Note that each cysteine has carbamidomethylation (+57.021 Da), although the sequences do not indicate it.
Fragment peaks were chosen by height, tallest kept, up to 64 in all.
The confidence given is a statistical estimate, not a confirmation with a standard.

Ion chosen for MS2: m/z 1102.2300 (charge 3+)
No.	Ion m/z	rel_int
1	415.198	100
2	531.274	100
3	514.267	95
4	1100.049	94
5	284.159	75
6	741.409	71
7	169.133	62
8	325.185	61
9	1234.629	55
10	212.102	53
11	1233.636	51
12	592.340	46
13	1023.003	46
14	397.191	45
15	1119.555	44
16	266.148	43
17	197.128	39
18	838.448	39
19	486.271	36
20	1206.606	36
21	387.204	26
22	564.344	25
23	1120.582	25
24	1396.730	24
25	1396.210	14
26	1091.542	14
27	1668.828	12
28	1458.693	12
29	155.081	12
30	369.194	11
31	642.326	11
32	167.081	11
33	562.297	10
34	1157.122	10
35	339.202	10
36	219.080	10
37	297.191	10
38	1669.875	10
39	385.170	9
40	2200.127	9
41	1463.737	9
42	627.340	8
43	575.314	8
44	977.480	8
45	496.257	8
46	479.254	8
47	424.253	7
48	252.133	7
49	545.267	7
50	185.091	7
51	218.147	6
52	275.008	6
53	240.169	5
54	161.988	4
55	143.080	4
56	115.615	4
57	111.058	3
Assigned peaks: 218.147 [y2 +AK], 531.274 [y5 +PSE], 741.409 [y7 +PI], 1206.606 [y12], 1463.737 [y15 +GSI], 1100.049 [y23^2], 1233.636 [y26^2 +PGI], 197.128 [b2 +PV], 284.159 [b3 +S], 415.198 [b4 +M], 514.267 [b5 +V], 838.448 [b8 +PNI], 1091.542 [y23-NH3^2], 266.148 [b3-H2O], 397.191 [b4-H2O], 496.257 [b5-H2O], 169.133 [a2], 387.204 [a4], 486.271 [a5], 155.081 [internal-PG], 167.081 [internal-SP-H2O], 185.091 [internal-SP], 212.102 [internal-PN], 219.080 [internal-SM], 252.133 [internal-PGP], 325.185 [internal-PNI], 385.170 [internal-PSEA], 424.253 [internal-VPNI], 562.297 [internal-PGPPVN], 592.340 [internal-PNIPGI]
Sequence: PVSMVPNIPGIPGPPVNSSGSISPSGHPIPSEAK with an M+1 precursor, 75% / PVSMVPN[+0.9840]IPGIPGPPVNSSGSISPSGHPIPSEAK, 15%
Either deamidation, or the instrument picked a heavier isotope.
Protein match: Cyclic AMP-dependent transcription factor ATF-7 (ATF7, P17544)
Residues: 224-257
Species: Homo sapiens
Measured neutral mass: 3303.668 Da (M+1 peak)

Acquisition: Biological source: Homo sapiens. Digestion was done with trypsin. The technique used to fragment the peptides was HCD.